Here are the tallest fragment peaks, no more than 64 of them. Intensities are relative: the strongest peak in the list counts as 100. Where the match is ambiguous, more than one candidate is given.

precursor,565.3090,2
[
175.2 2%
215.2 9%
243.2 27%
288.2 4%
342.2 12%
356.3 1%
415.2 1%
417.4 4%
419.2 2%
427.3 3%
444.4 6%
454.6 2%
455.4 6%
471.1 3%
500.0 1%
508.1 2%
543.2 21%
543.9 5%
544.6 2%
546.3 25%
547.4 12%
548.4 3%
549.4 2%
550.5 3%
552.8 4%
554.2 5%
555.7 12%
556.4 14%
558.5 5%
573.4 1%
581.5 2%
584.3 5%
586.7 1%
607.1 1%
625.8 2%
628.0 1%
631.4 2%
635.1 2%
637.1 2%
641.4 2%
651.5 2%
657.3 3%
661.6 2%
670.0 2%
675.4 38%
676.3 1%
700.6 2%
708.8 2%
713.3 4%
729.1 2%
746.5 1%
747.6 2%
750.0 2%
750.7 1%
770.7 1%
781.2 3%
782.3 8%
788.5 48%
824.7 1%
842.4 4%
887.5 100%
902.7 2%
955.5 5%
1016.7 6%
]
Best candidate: NKLAELEEAL
Probability: 95%
Calculated mass: 1128.6027 Da
Precursor mass error: +0.7 ppm
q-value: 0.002
Protein: Keratin, type II cytoskeletal 5 (KRT5, P13647)
Peptide ends: one end was not made by the enzyme
Order not shown by the fragments: N1-K2, L3-A4, E5-L10
Peak labels:
* 887.5 = y8
* 243.2 = b2
* 427.3 = b4
* 651.5 = b6-H2O
* 215.2 = a2

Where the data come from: Sample origin: Arabidopsis thaliana. The sample: material: recombinant phototropin2 protein. Proteolysis: trypsin. For these measurements the instrument was LTQ Orbitrap. The fragment scans are low resolution (about ±0.5 m/z).